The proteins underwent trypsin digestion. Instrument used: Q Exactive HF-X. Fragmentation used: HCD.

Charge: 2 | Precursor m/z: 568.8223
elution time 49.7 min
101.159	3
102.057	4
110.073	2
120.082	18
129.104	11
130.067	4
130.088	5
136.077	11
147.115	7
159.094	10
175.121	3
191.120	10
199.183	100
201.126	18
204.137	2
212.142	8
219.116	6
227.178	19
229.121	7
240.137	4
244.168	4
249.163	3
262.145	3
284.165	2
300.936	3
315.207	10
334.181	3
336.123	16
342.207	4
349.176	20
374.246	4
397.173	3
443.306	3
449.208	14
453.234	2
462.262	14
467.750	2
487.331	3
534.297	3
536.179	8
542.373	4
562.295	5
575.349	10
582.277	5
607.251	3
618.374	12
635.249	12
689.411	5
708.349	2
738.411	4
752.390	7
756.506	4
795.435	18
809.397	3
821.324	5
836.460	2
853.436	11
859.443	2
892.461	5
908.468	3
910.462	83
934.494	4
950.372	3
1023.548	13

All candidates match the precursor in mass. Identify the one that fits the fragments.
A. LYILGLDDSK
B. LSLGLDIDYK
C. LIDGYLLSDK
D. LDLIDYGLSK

Best fit: C
b and y ions with a match: 3 for A, 3 for B, 12 for C and 6 for D.

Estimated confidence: very high
Matched peaks: 147.12 y1, 262.15 y2, 349.18 y3, 462.26 y4, 575.35 y5, 738.41 y6, 795.44 y7, 910.46 y8, 1023.55 y9, 227.18 b2, 342.21 b3, 562.30 b5, 129.10 y1-H2O, 130.09 y1-NH3, 892.46 y8-H2O, 199.18 a2, 534.30 a5, 201.13 internal LS, 229.12 internal ID, 334.18 internal GYL, 336.12 internal DGY, 449.21 internal IDGY, 136.08 imm(Y)